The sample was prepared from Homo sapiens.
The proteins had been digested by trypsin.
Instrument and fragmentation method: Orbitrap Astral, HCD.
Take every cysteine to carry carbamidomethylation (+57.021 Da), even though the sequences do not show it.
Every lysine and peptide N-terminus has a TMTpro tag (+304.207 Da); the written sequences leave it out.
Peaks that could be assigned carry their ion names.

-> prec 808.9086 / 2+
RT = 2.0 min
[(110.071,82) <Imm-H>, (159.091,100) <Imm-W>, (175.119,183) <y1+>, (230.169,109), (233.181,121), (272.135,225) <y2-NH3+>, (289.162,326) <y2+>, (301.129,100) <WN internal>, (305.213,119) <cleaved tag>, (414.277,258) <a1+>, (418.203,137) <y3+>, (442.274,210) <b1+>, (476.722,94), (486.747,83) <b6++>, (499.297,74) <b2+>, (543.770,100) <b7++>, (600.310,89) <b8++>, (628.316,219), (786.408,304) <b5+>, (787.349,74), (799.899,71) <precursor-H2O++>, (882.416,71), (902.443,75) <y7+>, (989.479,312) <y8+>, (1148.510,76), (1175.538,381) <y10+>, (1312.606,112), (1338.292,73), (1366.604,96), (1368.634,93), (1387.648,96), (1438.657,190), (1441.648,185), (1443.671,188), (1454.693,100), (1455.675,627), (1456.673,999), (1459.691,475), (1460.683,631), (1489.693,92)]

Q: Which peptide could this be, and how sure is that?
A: HGESAWNLENR, very high

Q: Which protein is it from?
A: Phosphoglycerate mutase 1 (PGAM1, P18669), residues 11 to 21.